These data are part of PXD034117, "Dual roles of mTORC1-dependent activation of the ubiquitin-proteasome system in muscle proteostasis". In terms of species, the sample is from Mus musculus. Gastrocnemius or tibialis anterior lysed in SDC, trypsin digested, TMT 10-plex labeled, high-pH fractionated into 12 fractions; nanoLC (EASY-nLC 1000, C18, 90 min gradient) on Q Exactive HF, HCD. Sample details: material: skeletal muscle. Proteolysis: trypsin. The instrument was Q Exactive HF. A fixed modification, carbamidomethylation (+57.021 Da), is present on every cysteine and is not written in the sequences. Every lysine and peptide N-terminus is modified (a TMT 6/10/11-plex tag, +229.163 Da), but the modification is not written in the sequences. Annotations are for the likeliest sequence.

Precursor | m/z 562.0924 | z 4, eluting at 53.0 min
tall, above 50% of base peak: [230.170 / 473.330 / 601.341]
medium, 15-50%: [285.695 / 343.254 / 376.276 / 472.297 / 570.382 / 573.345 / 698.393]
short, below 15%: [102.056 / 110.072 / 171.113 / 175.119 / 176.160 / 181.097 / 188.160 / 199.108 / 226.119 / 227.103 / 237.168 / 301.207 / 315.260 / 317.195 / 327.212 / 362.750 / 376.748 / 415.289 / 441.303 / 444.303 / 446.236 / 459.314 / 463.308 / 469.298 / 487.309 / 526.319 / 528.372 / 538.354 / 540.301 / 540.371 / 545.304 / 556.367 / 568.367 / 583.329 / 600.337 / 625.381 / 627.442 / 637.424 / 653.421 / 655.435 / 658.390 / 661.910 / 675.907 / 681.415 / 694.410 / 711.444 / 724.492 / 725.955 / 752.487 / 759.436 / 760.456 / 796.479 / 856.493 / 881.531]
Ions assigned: 376.276 (y1 +K), 473.330 (y2 +P), 237.168 (y2(2+)), 570.382 (y3 +P), 285.695 (y3(2+)), 796.479 (y5 +PE), 725.955 (y9(2+)), 343.254 (b1 +I), 472.297 (b2 +E), 601.341 (b3 +E), 698.393 (b4 +P), 675.907 (b8(2+)), 681.415 (y4-H2O), 583.329 (b3-H2O), 315.260 (a1), 444.303 (a2), 573.345 (a3), 171.113 (int PT-CO), 181.097 (int PT-H2O), 199.108 (int PT), 227.103 (int EP), 441.303 (int TK-H2O), 459.314 (int TK), 538.354 (int PTK-H2O), 556.367 (int PTK), 653.421 (int PPTK), 655.435 (int PTKV), 752.487 (int PPTKV), 881.531 (int PTKVPE), 102.056 (immonium E), 230.170 (cleaved tag)
Rank 1: IEEPPPTKVPEPPK, 0.99
PTMs: only the fixed ones; Mass error: +3.0 ppm; Share of listed intensity explained: 81%; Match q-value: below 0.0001; Protein match: Titin (Ttn, A2ASS6); Residues whose order the peaks leave open: P6-K8, P10-E11